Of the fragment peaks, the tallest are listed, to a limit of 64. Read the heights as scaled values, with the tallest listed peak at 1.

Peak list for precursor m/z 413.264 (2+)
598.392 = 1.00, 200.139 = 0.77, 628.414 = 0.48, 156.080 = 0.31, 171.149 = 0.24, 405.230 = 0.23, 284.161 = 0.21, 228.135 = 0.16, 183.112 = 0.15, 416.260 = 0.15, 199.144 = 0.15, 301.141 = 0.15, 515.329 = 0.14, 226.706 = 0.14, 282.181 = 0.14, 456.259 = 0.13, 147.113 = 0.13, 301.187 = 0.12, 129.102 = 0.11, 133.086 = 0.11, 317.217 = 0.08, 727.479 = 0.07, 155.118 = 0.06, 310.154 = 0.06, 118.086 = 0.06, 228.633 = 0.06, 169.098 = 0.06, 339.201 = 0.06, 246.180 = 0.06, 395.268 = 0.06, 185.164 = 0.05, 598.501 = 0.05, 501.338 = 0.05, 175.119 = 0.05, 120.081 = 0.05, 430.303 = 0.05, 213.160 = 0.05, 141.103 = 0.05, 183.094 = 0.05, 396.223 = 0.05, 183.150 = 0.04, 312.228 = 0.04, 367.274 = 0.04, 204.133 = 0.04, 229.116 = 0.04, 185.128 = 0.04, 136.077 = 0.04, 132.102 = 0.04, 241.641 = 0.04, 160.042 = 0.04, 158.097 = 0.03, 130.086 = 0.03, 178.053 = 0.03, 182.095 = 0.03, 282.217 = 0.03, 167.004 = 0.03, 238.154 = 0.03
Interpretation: NIPALLGK
ID confidence: 99%
Calculated monoisotopic mass: 824.5120 Da; Explained intensity: 39%; Source protein: RNA polymerase-associated protein CTR9 homolog (CTR9, Q6PD62); Residues: 162-169; Species: Homo sapiens
Peak labels: {"598.392": "y6", "200.139": "a2", "228.135": "b2", "282.181": "IPA internal", "147.113": "y1", "129.102": "y1-H2O", "317.217": "y3", "501.338": "y5", "430.303": "y4", "396.223": "b4", "204.133": "y2", "130.086": "y1-NH3"}

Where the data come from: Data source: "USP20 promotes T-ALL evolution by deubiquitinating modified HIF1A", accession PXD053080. The origin of the sample is Homo sapiens. Experimental condition: material: cell lysate immunoprecipitate; genotype: USP20-Flag overexpression; treatment: anti-Flag (USP20-Flag) pull-down. The protease here was trypsin. The measurements were made on Orbitrap Exploris 480. The peak lists were processed by MaxQuant, which moves fragments of known charge to their 1+ m/z.